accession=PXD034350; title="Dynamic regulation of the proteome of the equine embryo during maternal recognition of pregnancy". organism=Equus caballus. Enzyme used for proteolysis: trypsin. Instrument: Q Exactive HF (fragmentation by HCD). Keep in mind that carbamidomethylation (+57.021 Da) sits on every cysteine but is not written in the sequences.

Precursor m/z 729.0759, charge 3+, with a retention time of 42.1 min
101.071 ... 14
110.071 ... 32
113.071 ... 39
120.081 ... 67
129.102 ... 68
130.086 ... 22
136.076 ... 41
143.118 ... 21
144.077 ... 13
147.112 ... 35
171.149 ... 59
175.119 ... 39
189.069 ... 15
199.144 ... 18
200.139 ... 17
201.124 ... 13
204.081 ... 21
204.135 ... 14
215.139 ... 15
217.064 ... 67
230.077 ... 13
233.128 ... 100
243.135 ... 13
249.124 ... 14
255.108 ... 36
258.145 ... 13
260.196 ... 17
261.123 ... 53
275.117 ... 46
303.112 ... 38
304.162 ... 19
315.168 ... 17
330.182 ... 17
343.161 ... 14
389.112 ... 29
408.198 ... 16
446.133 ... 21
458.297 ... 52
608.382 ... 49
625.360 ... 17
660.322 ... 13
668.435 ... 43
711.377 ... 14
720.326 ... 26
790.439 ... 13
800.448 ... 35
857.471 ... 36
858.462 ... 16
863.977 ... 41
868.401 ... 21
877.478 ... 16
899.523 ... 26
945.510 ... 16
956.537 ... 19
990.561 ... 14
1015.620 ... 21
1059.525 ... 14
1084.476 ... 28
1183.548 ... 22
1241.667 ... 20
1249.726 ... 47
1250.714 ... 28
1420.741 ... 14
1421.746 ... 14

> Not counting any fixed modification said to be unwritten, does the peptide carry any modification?
Modifications to report: none.

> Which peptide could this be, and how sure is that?
VVPYFTQTPHSFLPLPTIK
Probability: 0.99

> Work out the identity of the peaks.
101.071 (Imm-Q), 110.071 (Imm-H), 120.081 (Imm-F), 129.102 (y1-18), 130.086 (y1-17), 136.076 (Imm-Y), 147.112 (y1), 171.149 (a2), 199.144 (b2), 260.196 (y2), 458.297 (y4), 668.435 (y6), 790.439 (y14^2+), 863.977 (y15^2+), 945.510 (y16^2+), 1015.620 (y9), 1249.726 (y11)

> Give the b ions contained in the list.
b2.

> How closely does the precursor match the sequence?
m/z calculated: 729.0734. Resulting error: +3.5 ppm.

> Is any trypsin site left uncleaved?
No.